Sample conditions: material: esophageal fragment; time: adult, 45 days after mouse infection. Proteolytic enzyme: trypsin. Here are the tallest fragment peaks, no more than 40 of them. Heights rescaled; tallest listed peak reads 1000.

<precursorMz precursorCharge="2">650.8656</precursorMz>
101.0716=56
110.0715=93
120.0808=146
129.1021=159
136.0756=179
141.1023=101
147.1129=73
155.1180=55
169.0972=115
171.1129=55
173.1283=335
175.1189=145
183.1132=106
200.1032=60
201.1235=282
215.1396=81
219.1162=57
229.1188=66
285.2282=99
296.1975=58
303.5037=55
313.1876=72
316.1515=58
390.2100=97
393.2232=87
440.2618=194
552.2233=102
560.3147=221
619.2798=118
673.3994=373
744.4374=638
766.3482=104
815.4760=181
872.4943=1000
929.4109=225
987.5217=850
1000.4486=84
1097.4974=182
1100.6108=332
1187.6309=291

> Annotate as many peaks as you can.
175.1189 is y1, 560.3147 is y5, 673.3994 is y6, 744.4374 is y7, 815.4760 is y8, 872.4943 is y9, 987.5217 is y10, 1100.6108 is y11, 1187.6309 is y12, 201.1235 is b2, 183.1132 is b2-H2O, 296.1975 is b3-H2O, 173.1283 is a2, 171.1129 is int(GL), 200.1032 is int(GAA), 229.1188 is int(LD), 313.1876 is int(GAAL), 316.1515 is int(SLD)

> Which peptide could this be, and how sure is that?
ISLDGAALNTGLR 99%
Looks chimeric with: VKNVVITVPAYFNDSQR, charge 3, m/z 650.69; its peaks: 390.2100 is y3, 619.2798 is y5, 766.3482 is y6, 929.4109 is y7, 1000.4486 is y8, 1097.4974 is y9